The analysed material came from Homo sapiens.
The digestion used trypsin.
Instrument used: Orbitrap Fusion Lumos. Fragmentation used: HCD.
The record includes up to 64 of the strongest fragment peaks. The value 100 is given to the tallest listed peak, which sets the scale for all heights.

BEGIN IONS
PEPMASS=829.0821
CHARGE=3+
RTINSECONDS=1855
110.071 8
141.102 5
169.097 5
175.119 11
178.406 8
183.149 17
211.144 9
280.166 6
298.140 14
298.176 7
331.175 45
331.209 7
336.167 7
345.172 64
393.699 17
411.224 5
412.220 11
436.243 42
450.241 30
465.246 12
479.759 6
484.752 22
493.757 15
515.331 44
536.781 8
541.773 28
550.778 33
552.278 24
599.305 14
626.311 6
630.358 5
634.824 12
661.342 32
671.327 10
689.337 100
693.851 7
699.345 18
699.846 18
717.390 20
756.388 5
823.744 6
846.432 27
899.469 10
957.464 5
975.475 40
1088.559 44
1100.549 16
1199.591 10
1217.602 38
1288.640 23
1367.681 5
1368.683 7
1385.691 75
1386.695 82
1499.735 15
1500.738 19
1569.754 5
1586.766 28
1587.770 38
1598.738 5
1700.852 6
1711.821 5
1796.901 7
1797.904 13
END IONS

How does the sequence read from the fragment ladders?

Precursor record: m/z 829.0821 | charge 3+ | neutral mass 2484.224 Da.

y ladder, read from the C-terminal end, beginning with water plus a proton (19.018):
y1 175.119: +156.101 = R
y 331.209: +156.090 = perhaps R, or G + V (order unknown)
y 515.331: +184.122 = perhaps A + L/I (order unknown)
y 630.358: +115.027 = D
y 717.390: +87.032 = S
y 846.432: +129.042 = E
y 975.475: +129.043 = E
y 1088.559: +113.084 = L/I
y 1217.602: +129.043 = E
y 1288.640: +71.038 = A
y 1385.691: +97.051 = P
y 1499.735: +114.044 = N
y 1586.766: +87.031 = S
y 1796.901: +210.135 = perhaps L/I + P (order unknown)
Last y ion to whole peptide (MH+): 688.33 = an unread stretch

b series from the N-terminal end, starting value H+ (1.007):
b1 465.246: +464.239 = C(+57.02) with the terminal +304.21
b2 552.278: +87.032 = S
b3 689.337: +137.059 = H
b5 899.469: +210.132 = perhaps L/I + P (order unknown)
b7 1100.549: +201.080 = perhaps N + S (order unknown)

Putting the steps together: [TMTpro]-C[Carbamidomethyl]SH<gap 210.132>SNPAELEESD<gap 184.122><gap 156.090>R. This is not a full sequence. I and L are not distinguished.

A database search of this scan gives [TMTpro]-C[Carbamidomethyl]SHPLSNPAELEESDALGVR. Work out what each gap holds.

210.132 = PL (calculated 210.137)
184.122 = AL (calculated 184.121)
156.090 = GV (calculated 156.090)
Peptide mass: 2484.224 Da (calculated).

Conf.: very high
Marked peaks: {"b3": 689.337, "y13 isotope": 1386.695, "y13": 1385.691, "b3 2+": 345.172, "y5": 515.331, "y10": 1088.559, "y9": 975.475, "y11": 1217.602, "y15 isotope": 1587.770, "b7 2+": 550.778, "a3": 661.342, "b5 2+": 450.241, "b7-H2O 2+": 541.773, "y15": 1586.766, "y8": 846.432, "b2": 552.278, "y12": 1288.640, "b6-H2O 2+": 484.752, "y7": 717.390, "y14 isotope": 1500.738, "b10 2+ isotope": 699.846, "b10 2+": 699.345, "b4 2+": 393.699, "internal PL-CO": 183.149, "b7": 1100.549, "b6 2+": 493.757, "y14": 1499.735, "b8 2+": 599.305, "internal PAE": 298.140, "y17 isotope": 1797.904, "b9 2+": 634.824, "b1": 465.246, "y1": 175.119, "internal PLSN": 412.220, "b3-H2O": 671.327, "b5": 899.469, "y11-H2O": 1199.591, "internal PL": 211.144, "Imm-H": 110.071, "y3": 331.209, "y17": 1796.901, "y13-H2O isotope": 1368.683, "internal PLS": 298.176, "b3-H2O 2+": 336.167, "b9-NH3 2+": 626.311, "internal PLS-H2O": 280.166, "y9-H2O": 957.464, "y6": 630.358, "internal PA": 169.097, "y13-H2O": 1367.681, "y15-NH3": 1569.754, "internal PA-CO": 141.102, "internal PAEL": 411.224}